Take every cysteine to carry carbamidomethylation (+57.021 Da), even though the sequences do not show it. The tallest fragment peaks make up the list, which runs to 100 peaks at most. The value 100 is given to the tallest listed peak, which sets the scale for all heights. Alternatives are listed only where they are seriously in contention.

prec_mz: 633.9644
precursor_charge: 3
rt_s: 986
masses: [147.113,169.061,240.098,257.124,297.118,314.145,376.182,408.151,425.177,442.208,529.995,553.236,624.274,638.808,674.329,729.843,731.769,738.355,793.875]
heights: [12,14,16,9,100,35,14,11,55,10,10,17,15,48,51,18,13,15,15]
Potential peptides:
* [Gln->pyro-Glu]-QGQQQAGGDGKTEQKGGDK (good)
Formula: C75H122N26O32; Monoisotopic mass: 1898.8718 Da; Precursor mass error: -0.2 ppm; Backbone bonds with an ion: 7 of 18; Protein's organism: Homo sapiens; Precursor neutral mass: 1898.871 Da; Order taken from the database: Q1-G2, G7-K15, G16-D18
Fragment matches:
| m/z | ion |
|---|---|
| 147.113 | y1 |
| 169.061 | b2 |
| 257.124 | internal QQ |
| 297.118 | b3 |
| 314.145 | internal GQQ |
| 376.182 | y4 |
| 408.151 | b4-NH3 |
| 425.177 | b4 |
| 553.236 | b5 |
| 624.274 | b6 |
| 638.808 | y13++ |
| 674.329 | y14++ |
| 729.843 | y15-NH3++ |
| 738.355 | y15++ |
| 793.875 | y16-NH3++ |

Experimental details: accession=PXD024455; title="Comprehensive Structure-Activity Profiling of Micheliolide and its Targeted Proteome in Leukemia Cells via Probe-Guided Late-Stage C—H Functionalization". Organism(s): Homo sapiens. Experimental condition: strain: M9-ENL1; material: cell lysate; extract: neutravidin pull-down with biotinylated micheliolide probe. Digestion was done with trypsin. Setup: Q Exactive Plus, HCD.